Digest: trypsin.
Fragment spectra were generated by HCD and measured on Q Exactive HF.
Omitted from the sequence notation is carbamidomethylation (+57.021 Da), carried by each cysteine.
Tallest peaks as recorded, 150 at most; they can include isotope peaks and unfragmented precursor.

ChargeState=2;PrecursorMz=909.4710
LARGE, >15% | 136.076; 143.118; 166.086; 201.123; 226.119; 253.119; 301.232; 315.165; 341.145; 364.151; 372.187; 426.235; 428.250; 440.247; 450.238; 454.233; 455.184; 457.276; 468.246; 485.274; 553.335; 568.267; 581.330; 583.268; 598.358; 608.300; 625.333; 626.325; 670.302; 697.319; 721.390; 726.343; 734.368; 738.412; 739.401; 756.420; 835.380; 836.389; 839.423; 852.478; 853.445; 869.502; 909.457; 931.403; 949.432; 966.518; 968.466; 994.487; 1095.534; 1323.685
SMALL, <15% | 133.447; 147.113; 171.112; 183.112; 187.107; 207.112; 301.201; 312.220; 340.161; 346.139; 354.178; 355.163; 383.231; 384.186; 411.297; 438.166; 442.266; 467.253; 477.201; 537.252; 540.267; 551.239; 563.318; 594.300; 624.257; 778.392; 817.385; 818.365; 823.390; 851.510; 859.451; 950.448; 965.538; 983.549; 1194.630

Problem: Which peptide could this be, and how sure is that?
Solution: GLSNILSAINPQDIESF
Conf.: 99%
Other candidates: none

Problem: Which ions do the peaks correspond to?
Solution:
* 143.12 = a(2)+
* 166.09 = y(1)+
* 171.11 = b(2)+
* 253.12 = y(2)+
* 315.17 = int(LSN)
* 340.16 = int(NPQ)
* 341.15 = int(PQD)
* 354.18 = b(4)-H2O+
* 355.16 = b(4)-NH3+
* 364.15 = y(3)-H2O+
* 372.19 = b(4)+
* 428.25 = int(LSNI)
* 455.18 = int(NPQD)
* 457.28 = a(5)+
* 467.25 = b(5)-H2O+
* 468.25 = b(5)-NH3+
* 485.27 = b(5)+
* 581.33 = b(6)-NH3+
* 583.27 = int(PQDIE)
* 598.36 = b(6)+
* 670.30 = int(PQDIES)
* 738.41 = b(8)-H2O+
* 739.40 = b(8)-NH3+
* 756.42 = b(8)+
* 817.39 = y(7)-H2O+
* 818.37 = y(7)-NH3+
* 835.38 = y(7)+
* 836.39 = y(7)+ 13C
* 851.51 = b(9)-H2O+
* 852.48 = b(9)-NH3+
* 869.50 = b(9)+
* 931.40 = y(8)-H2O+
* 949.43 = y(8)+
* 965.54 = b(10)-H2O+
* 966.52 = b(10)-NH3+
* 983.55 = b(10)+
* 1323.69 = b(13)+